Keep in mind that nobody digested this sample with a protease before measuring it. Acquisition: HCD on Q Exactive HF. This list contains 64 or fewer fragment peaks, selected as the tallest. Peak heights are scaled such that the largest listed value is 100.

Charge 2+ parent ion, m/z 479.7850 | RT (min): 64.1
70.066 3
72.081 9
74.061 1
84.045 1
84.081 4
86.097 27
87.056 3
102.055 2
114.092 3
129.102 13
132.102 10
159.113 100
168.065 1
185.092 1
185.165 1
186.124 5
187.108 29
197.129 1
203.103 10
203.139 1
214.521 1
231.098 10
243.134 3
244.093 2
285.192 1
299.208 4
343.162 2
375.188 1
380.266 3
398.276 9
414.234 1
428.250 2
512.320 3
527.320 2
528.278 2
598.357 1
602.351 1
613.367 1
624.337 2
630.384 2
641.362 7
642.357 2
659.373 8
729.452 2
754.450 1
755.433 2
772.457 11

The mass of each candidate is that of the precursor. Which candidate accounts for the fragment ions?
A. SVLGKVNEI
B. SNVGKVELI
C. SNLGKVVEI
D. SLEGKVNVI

The answer is A, SVLGKVNEI. Looking at matched b and y ions, we get 7 for A, 2 for B, 2 for C and 2 for D.

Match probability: 99%
Identified fragments:
| m/z | ion |
|---|---|
| 132.10 | y1 +I |
| 375.19 | y3 +NE |
| 602.35 | y5 +KV |
| 659.37 | y6 +G |
| 772.46 | y7 +L |
| 187.11 | b2 +SV |
| 414.23 | b8^2 |
| 114.09 | y1-H2O |
| 243.13 | y2-H2O |
| 641.36 | y6-H2O |
| 754.45 | y7-H2O |
| 755.43 | y7-NH3 |
| 159.11 | a2 |
| 186.12 | int(GK) |
| 244.09 | int(NE) |
| 285.19 | int(GKV) |
| 299.21 | int(LGK) |
| 343.16 | int(VNE) |
| 398.28 | int(VLGK) |
| 72.08 | immonium V |
| 84.05 | immonium E-H2O |
| 84.08 | immonium K-NH3 |
| 86.10 | immonium L/I |
| 87.06 | immonium N |
| 102.06 | immonium E |